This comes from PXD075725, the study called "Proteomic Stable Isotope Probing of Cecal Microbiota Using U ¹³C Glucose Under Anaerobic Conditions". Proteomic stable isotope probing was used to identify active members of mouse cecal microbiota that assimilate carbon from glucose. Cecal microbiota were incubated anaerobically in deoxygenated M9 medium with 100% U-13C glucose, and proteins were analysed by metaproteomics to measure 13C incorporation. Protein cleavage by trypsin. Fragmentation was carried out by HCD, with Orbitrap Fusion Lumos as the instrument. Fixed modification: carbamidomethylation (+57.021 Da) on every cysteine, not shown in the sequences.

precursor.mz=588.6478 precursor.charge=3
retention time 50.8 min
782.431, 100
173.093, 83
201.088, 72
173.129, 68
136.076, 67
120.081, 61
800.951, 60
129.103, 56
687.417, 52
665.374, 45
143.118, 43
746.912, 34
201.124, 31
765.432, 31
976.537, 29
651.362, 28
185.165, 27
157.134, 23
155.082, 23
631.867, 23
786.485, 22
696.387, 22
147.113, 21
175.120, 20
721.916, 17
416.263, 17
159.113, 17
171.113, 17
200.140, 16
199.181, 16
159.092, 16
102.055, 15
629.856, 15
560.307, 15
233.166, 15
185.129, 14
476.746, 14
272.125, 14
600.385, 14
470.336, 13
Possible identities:
1) AEATEAYNKVSALLQR | 0.99
PTMs: none | Formula: C76H126N22O26 | Precursor mass error: +0.1 ppm | Matched intensity: 46% | Cleavages seen: 9 of 15 | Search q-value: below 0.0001 | Precursor neutral mass: 1762.922 Da
Identified fragments:
m/z 102.055: immonium E
m/z 136.076: immonium Y
m/z 157.134: internal-AL-CO
m/z 173.093: a2+
m/z 175.120: y1+
m/z 185.129: internal-AL
m/z 201.088: b2+
m/z 272.125: b3+
m/z 416.263: y3+
m/z 600.385: y5+
m/z 631.867: y11++
m/z 687.417: y6+
m/z 696.387: y12++
m/z 746.912: y13++
m/z 782.431: y14++
m/z 786.485: y7+